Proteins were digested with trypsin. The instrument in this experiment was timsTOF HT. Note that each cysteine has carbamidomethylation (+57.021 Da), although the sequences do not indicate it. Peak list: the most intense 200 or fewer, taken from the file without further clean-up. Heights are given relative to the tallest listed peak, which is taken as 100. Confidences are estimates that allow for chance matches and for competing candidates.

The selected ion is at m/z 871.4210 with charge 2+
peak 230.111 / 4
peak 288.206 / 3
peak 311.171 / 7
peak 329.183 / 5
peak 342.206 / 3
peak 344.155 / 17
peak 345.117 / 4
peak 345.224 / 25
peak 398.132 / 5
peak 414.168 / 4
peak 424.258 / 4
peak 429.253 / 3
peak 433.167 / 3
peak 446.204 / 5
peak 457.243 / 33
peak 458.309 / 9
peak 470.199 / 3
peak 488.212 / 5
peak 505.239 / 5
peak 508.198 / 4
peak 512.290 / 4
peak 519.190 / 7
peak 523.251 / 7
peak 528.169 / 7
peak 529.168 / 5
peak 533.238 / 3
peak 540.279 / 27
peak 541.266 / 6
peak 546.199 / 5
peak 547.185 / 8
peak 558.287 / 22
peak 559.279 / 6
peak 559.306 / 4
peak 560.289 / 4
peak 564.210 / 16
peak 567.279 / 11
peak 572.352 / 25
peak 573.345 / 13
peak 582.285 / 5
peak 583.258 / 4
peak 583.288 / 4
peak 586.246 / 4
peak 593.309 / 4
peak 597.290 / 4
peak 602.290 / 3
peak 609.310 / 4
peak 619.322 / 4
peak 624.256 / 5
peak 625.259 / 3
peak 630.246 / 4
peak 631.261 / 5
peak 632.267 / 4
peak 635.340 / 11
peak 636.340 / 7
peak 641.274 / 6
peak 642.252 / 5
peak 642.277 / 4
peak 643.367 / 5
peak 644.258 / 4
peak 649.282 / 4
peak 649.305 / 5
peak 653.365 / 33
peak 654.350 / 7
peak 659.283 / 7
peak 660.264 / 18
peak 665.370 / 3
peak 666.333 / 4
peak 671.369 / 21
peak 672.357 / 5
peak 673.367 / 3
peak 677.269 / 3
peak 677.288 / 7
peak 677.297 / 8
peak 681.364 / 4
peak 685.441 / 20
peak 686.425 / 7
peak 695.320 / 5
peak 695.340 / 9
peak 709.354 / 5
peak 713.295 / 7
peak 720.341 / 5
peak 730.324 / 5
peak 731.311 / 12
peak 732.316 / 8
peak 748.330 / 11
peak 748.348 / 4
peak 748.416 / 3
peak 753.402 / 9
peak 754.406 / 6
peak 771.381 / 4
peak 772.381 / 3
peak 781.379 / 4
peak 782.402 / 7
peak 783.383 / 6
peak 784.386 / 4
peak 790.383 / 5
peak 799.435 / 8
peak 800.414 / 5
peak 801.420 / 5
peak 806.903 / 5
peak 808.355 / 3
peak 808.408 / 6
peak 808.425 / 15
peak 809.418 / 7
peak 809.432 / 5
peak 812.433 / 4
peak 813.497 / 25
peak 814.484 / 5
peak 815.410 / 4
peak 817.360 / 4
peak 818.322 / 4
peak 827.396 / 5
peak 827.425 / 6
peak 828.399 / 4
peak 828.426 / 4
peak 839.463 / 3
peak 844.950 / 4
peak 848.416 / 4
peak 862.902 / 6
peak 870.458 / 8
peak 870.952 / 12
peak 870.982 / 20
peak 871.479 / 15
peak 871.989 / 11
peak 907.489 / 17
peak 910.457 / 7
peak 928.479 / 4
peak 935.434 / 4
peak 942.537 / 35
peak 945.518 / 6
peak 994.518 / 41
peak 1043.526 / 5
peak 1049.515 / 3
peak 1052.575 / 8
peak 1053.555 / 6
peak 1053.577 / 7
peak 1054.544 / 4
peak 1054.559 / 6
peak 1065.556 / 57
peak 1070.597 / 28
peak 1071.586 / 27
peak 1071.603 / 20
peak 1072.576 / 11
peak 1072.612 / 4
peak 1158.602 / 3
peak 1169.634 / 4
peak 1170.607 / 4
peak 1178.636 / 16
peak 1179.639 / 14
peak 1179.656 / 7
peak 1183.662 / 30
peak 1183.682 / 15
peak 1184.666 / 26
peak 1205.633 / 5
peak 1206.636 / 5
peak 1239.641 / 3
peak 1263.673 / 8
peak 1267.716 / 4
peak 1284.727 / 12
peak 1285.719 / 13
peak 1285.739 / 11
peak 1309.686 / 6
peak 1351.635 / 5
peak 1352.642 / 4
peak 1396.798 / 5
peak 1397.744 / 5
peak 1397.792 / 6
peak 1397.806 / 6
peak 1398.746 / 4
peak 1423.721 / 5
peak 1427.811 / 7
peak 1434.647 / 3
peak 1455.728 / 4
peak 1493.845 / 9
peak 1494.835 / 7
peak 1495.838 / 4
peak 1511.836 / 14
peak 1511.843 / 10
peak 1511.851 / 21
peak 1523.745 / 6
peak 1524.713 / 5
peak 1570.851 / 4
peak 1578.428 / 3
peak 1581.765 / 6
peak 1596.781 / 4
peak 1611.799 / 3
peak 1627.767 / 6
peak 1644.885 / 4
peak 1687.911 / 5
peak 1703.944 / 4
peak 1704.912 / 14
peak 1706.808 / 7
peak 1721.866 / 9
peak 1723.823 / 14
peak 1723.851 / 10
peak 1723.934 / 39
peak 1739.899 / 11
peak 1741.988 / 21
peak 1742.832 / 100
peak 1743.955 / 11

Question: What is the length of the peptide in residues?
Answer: Residue count: 17.

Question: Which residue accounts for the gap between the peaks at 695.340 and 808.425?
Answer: The gap is 113.085, which matches leucine or isoleucine (L/I), residue mass 113.084.

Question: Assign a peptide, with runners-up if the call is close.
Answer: GSSSNMLASVLQEAGYK
Match confidence: high, 99%

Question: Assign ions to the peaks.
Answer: 433.17: b5, 446.20: int(SNML), 546.20: b6-H2O, 547.19: b6-NH3, 564.21: b6, 567.28: y5, 659.28: b7-H2O, 660.26: b7-NH3, 677.29: b7, 695.34: y6, 730.32: b8-H2O, 731.31: b8-NH3, 732.32: b8-NH3 M+1, 748.33: b8, 790.38: y15-H2O^2, 808.43: y7, 809.43: y7 M+1, 817.36: b9-H2O, 818.32: b9-NH3, 862.90: precursor-NH3^2, 907.49: y8, 994.52: y9, 1065.56: y10, 1178.64: y11, 1179.64: y11 M+1, 1309.69: y12, 1423.72: y13
Likely interfering peptide: TQNLTIQEQLNIGIR/2 at m/z 870.98, with 230.11: b2, 344.16: b3, 345.22: y3, 457.24: b4, 458.31: y4, 558.29: b5, 572.35: y5, 671.37: b6, 685.44: y6, 799.44: b7, 813.50: y7, 928.48: b8, 942.54: y8, 1070.60: y9, 1183.68: y10, 1284.73: y11, 1397.81: y12, 1511.85: y13